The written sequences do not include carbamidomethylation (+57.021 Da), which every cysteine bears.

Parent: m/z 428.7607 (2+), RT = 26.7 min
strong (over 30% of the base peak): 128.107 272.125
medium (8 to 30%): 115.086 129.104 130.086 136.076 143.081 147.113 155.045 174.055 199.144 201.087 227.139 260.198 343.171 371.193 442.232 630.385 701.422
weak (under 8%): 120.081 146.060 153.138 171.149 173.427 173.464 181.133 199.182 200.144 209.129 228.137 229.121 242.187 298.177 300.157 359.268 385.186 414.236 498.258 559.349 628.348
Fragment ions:
* 147.113 = y(1) +K
* 260.198 = y(2) +I
* 359.268 = y(3) +V
* 559.349 = y(5) +EA
* 630.385 = y(6) +A
* 701.422 = y(7) +A
* 227.139 = b(2) +[Acetyl]-LA
* 298.177 = b(3) +A
* 498.258 = b(5) +EA
* 129.104 = y(1)-H2O
* 130.086 = y(1)-NH3
* 242.187 = y(2)-H2O
* 209.129 = b(2)-H2O
* 128.107 = a(1)
* 199.144 = a(2)
* 115.086 = internal AA-CO
* 143.081 = internal AA
* 201.087 = internal AE
* 272.125 = internal AAE
* 300.157 = internal EAV
* 371.193 = internal AEAV
Proposed sequence: [Acetyl]-LAAEAVIK (confidence 90%)
Modified residues: acetylation on the N-terminus
Theoretical neutral mass: 855.5066 Da
Share of listed intensity explained: 71%
Taxon: Fusobacterium nucleatum
Precursor neutral mass: 855.507 Da

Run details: Source organism: Fusobacterium nucleatum subsp. nucleatum ATCC 23726. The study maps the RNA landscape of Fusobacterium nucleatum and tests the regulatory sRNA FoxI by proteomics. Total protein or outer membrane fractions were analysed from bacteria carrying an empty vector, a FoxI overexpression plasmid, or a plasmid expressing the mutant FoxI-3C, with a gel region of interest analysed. Sample details: strain: ATCC 23726. Enzyme used for proteolysis: trypsin. The mass spectrometer used was Orbitrap Fusion, with HCD as the fragmentation method.